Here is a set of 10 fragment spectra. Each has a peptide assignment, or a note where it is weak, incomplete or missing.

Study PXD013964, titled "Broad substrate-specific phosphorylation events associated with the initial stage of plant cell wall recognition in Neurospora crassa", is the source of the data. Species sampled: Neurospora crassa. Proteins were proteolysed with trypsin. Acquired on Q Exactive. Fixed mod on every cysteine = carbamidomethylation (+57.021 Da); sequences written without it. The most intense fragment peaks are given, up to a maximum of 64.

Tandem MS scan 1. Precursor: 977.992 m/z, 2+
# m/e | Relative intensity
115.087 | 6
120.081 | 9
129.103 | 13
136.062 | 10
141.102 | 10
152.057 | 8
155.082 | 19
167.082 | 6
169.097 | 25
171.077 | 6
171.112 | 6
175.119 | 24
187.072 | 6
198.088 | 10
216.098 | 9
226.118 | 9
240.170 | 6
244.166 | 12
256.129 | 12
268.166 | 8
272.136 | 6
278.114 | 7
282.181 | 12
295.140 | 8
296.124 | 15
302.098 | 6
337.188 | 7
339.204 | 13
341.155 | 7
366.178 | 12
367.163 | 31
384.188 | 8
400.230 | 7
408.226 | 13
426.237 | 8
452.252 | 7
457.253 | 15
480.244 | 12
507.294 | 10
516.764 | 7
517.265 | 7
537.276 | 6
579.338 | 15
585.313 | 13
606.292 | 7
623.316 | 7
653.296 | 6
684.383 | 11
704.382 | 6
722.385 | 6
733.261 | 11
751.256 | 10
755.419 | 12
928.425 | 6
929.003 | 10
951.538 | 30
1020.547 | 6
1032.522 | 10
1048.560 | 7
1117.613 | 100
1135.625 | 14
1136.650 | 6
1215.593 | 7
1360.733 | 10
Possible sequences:
1. QSPALGSVPS[Phospho]PVAVQGPGAR: very likely, 95%
Mods: phosphorylation on S10; Chemical formula: C81H136N25O29P; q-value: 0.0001; Measured neutral mass: 1953.969 Da
Fragment ions: int. PA-28 at 141.102; int. GP at 155.082; int. PA at 169.097; int. LG at 171.112; y1 at 175.119; b2-18 at 198.088; b2 at 216.098; int. PGA at 226.118; int. SPA at 256.129; int. PVA at 268.166; int. PAL at 282.181; b3-18 at 295.140; b3-17 at 296.124; int. PALG at 339.204; b4-18 at 366.178; b4-17 at 367.163; b4 at 384.188; y4 at 400.230; int. PALGS at 426.237; y5 at 457.253; b5-17 at 480.244; y6 at 585.313; b7-18 at 623.316; y7 at 684.383; b8-18 at 722.385; y8 at 755.419; precursor-98(2+) at 929.003; y10 at 951.538; y12-98 at 1117.613; y12 at 1215.593; y15-98 at 1360.733

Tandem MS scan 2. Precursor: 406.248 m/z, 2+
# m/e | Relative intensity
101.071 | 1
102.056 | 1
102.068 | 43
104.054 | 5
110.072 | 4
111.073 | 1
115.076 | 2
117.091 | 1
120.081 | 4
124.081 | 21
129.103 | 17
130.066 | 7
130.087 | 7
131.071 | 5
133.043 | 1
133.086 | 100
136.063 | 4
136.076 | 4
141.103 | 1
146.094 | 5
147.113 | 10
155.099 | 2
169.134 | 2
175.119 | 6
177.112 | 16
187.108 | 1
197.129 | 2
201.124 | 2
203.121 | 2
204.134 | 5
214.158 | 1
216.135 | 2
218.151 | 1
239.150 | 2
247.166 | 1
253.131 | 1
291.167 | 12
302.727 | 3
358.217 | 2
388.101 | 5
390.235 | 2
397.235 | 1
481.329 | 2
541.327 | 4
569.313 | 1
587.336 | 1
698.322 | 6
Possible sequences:
1. RKHVSGK: very likely, 90%
Mods: none; Chemical formula: C34H62N14O9; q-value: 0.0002; Measured neutral mass: 810.481 Da
Fragment ions: Imm-H at 110.072; y1-18 at 129.103; y1-17 at 130.087; y1 at 147.113; y2-17 at 187.108; y2 at 204.134; y3 at 291.167; y4 at 390.235

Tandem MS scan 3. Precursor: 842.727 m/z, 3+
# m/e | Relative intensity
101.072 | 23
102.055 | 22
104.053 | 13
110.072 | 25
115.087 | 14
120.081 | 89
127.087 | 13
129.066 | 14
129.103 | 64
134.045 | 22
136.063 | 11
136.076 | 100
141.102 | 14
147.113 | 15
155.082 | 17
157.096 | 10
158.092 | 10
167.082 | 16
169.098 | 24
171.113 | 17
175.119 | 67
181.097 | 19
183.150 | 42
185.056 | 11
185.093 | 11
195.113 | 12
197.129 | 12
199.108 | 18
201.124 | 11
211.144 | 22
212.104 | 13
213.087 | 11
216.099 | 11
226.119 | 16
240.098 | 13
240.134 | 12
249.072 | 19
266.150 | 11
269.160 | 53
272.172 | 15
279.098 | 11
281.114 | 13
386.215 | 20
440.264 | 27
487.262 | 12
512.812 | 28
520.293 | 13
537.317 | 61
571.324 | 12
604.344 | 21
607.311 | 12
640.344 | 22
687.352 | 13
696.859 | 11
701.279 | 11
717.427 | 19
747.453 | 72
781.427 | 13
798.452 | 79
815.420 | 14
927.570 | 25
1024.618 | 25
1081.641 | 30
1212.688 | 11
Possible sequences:
1. TGS[Phospho]SSGNQPM[Oxidation]TGLMGPPLLSASALR: long shot, 25%
2. TGSS[Phospho]SGNQPM[Oxidation]TGLMGPPLLSASALR: long shot, 25%
3. TGSSS[Phospho]GNQPM[Oxidation]TGLMGPPLLSASALR: long shot, 25%
4. T[Phospho]GSSSGNQPM[Oxidation]TGLMGPPLLSASALR: long shot, 10%
The site of the modification is ambiguous.
Measured neutral mass: 2525.159 Da
Fragment ions under the best match: Imm-Q at 101.072; Imm-M at 104.053; y1-17 at 158.092; y1 at 175.119; y10(2+) at 512.812; y6 at 604.344; y7 at 717.427; y9 at 927.570; y10 at 1024.618; y11 at 1081.641; y12 at 1212.688

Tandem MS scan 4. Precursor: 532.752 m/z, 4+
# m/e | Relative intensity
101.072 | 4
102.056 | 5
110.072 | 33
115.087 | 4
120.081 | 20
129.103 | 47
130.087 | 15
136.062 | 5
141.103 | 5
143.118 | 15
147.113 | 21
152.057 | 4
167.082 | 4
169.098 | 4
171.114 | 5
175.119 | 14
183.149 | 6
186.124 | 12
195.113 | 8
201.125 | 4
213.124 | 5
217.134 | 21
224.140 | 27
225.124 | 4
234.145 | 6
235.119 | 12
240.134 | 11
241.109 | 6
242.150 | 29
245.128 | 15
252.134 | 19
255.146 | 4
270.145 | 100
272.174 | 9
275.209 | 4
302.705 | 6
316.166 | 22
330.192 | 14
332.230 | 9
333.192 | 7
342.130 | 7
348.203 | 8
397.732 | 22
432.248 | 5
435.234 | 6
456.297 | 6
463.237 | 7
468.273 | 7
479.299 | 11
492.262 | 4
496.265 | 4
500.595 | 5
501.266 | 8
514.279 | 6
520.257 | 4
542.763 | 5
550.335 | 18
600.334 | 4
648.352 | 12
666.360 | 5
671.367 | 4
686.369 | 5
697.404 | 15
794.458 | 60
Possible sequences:
1. HPLPSAGESHAFQAVS[Phospho]PTSK: very likely, 90%
Mods: phosphorylation on S16; Chemical formula: C90H139N26O32P; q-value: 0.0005; Measured neutral mass: 2126.979 Da
Fragment ions: Imm-Q at 101.072; Imm-E at 102.056; Imm-H at 110.072; Imm-F at 120.081; y1-18 at 129.103; y1-17 at 130.087; y1 at 147.113; y2 at 234.145; b2 at 235.119; b3-18 at 330.192; b3 at 348.203; y4 at 432.248; y5-98 at 501.266; b5-18 at 514.279; b11(2+) at 542.763; y6-98 at 600.334; y7-98 at 671.367

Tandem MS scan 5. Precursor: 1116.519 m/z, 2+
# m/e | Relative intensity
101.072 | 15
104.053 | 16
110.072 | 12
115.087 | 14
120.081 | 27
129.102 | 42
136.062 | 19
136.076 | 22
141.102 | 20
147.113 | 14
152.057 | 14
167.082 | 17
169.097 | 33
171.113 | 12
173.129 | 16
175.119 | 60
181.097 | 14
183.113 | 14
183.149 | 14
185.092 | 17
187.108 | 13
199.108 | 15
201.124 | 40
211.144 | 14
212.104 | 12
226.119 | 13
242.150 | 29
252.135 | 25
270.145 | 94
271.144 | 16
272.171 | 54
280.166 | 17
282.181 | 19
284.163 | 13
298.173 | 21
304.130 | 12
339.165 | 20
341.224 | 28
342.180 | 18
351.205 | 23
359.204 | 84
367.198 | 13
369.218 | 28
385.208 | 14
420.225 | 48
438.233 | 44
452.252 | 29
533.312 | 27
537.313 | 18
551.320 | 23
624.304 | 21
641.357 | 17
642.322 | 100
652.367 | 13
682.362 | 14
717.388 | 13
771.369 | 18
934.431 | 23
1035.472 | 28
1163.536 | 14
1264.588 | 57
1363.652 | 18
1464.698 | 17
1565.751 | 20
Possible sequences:
1. S[Phospho]SIVSITTVTQTYEPADSPR: toss-up, 45%
2. SS[Phospho]IVSITTVTQTYEPADSPR: long shot, 25%
3. SSIVS[Phospho]ITTVTQTYEPADSPR: long shot, 20%
The site of the modification is ambiguous.
Measured neutral mass: 2231.023 Da
Fragment ions under the best match: Imm-Q at 101.072; Imm-Y at 136.076; int. PA-28 at 141.102; int. SP-18 at 167.082; int. PA at 169.097; int. SI-28 at 173.129; y1 at 175.119; int. SI-18 at 183.113; int. SP at 185.092; int. VS at 187.108; int. SI at 201.124; b3-98 at 270.145; y2 at 272.171; y3-17 at 342.180; y3 at 359.204; b4-98 at 369.218; y6-18 at 624.304; y6 at 642.322; y7 at 771.369; y8 at 934.431; y9 at 1035.472; y10 at 1163.536; y11 at 1264.588; y12 at 1363.652; y13 at 1464.698; y14 at 1565.751

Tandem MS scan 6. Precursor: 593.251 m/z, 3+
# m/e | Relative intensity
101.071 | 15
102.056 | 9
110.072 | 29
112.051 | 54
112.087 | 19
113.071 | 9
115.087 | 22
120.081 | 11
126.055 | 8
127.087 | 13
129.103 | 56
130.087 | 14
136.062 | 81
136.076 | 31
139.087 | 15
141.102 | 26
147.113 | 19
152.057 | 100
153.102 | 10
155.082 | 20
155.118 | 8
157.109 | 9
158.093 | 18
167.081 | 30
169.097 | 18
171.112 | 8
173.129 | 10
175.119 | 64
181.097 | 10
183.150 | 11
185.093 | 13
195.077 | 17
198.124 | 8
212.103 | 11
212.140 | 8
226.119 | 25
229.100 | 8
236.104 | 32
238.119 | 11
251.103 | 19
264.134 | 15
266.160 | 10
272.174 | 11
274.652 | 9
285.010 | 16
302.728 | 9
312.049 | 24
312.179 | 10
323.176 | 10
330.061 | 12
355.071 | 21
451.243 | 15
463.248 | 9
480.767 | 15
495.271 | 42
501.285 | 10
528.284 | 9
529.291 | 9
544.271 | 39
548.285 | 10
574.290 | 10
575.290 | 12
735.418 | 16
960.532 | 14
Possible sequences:
1. S[Phospho]PS[Phospho]PMSAPQYTRPAK: toss-up, 60%
2. SPS[Phospho]PMS[Phospho]APQYTRPAK: long shot, 15%
3. S[Phospho]PSPMS[Phospho]APQYTRPAK: long shot, 10%
The site of the modification is ambiguous.
Measured neutral mass: 1776.731 Da
Fragment ions under the best match: Imm-Q at 101.071; Imm-R-17 at 112.087; y1-18 at 129.103; y1-17 at 130.087; Imm-Y at 136.076; y1 at 147.113; b2-98 at 167.081; y8(2+) at 480.767; y6 at 735.418; y8 at 960.532

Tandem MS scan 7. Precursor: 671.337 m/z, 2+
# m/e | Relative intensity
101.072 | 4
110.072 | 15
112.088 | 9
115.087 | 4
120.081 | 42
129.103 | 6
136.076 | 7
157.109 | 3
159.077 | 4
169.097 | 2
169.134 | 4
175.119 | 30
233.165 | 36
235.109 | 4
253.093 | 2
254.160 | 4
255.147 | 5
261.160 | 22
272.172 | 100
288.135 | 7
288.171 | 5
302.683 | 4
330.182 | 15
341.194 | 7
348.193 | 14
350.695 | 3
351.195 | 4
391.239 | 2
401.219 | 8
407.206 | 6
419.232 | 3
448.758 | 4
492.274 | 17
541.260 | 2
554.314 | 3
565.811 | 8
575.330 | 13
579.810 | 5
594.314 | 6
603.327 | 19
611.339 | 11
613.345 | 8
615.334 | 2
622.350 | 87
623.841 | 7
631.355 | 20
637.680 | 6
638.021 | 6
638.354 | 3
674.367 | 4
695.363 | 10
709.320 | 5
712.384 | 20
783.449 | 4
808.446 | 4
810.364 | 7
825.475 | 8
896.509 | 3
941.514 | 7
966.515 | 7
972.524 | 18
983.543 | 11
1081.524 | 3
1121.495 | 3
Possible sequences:
1. LFSALTGGRS[Phospho]PR: near certain, 99%
Mods: phosphorylation on S10; Chemical formula: C55H93N18O19P; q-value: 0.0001; Measured neutral mass: 1340.659 Da
Fragment ions: Imm-R-17 at 112.088; Imm-F at 120.081; y1-18 at 157.109; int. SA at 159.077; y1 at 175.119; a2 at 233.165; int. FS at 235.109; y2-18 at 254.160; y2-17 at 255.147; b2 at 261.160; y2 at 272.172; b3-18 at 330.182; y3-98 at 341.194; b3 at 348.193; b4-18 at 401.219; b4 at 419.232; y9-98(2+) at 448.758; y10-98(2+) at 492.274; y10(2+) at 541.260; y5-98 at 554.314; y11-98(2+) at 565.811; y6-98 at 611.339; precursor-98(2+) at 622.350; y6 at 709.320; y7-98 at 712.384; y7 at 810.364; y8-98 at 825.475; y9-98 at 896.509; b10-98 at 972.524; y10-98 at 983.543; y10 at 1081.524

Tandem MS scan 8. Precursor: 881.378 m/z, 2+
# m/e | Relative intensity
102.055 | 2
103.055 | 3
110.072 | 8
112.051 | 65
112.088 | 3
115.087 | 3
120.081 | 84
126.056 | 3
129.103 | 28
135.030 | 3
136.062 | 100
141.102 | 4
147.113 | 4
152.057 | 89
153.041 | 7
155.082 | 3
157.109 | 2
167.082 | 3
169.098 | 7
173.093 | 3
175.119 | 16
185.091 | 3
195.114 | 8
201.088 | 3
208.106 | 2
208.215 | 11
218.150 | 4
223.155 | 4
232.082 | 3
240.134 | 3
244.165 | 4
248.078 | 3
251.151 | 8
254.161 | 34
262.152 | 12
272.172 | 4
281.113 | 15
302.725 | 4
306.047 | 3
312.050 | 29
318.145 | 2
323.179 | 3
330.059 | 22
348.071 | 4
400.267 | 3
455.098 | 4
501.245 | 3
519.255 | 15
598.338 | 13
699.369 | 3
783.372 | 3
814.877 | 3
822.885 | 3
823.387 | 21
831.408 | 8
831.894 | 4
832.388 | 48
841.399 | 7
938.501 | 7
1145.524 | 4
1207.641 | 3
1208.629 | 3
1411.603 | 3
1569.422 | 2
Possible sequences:
1. RPSVSAGT[Phospho]YEDQESR: likely, 80%
2. RPSVS[Phospho]AGTYEDQESR: long shot, 5%
The site of the modification is ambiguous.
Measured neutral mass: 1760.741 Da
Fragment ions under the best match: Imm-E at 102.055; Imm-R-17 at 112.088; y1-18 at 157.109; y1 at 175.119; b2 at 254.161; y2 at 262.152; b3-18 at 323.179; y4-18 at 501.245; y4 at 519.255; b6 at 598.338; precursor-98(2+) at 832.388; b11-98 at 1145.524

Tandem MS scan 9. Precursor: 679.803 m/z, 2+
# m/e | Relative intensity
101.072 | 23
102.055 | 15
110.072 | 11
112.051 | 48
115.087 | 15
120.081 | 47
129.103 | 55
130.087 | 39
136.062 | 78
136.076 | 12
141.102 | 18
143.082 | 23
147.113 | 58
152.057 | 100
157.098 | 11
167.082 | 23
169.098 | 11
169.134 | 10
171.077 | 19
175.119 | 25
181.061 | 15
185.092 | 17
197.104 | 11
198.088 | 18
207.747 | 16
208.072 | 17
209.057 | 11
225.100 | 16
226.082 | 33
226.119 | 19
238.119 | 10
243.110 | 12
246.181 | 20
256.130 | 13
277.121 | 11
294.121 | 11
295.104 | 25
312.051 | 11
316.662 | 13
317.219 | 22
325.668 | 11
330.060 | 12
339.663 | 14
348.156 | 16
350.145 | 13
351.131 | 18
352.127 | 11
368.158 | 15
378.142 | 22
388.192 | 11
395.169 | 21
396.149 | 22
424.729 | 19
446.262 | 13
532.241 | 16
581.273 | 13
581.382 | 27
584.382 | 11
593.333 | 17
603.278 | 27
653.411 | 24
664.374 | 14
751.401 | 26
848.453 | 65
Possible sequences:
1. QNST[Phospho]PSAFEAVK: toss-up, 55%
2. QNS[Phospho]TPSAFEAVK: toss-up, 40%
The site of the modification is ambiguous.
Measured neutral mass: 1357.591 Da
Fragment ions under the best match: a1 at 101.072; Imm-E at 102.055; Imm-F at 120.081; y1-18 at 129.103; y1-17 at 130.087; y1 at 147.113; b2-18 at 225.100; b2-17 at 226.082; int. PSA-18 at 238.119; b2 at 243.110; y2 at 246.181; int. PSA at 256.130; y3 at 317.219; int. AFE at 348.156; y8(2+) at 424.729; y4 at 446.262; int. PSAFE at 532.241; y5 at 593.333; int. PSAFEA at 603.278; y6 at 664.374; y7 at 751.401; y8 at 848.453

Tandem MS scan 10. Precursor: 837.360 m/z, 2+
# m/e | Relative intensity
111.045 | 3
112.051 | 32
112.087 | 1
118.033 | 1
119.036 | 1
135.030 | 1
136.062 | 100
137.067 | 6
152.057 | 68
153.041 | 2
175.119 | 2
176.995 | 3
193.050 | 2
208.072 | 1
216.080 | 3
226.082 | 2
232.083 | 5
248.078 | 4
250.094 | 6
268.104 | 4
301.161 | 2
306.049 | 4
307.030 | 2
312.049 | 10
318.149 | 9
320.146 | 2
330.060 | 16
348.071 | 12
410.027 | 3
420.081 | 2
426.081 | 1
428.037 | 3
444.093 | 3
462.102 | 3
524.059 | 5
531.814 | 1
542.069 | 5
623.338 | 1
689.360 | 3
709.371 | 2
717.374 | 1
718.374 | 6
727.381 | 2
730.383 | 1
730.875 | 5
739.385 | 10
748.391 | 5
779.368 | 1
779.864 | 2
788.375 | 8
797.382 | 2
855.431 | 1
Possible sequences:
1. SGRPRS[Phospho]PS[Phospho]PGASTTR: likely, 75%
Measured neutral mass: 1672.705 Da
Fragment ions: Imm-R-17 at 112.087; y1 at 175.119; b3 at 301.161; b6-98 at 623.338; y7 at 689.360; precursor-98(2+) at 788.375; y9-98 at 855.431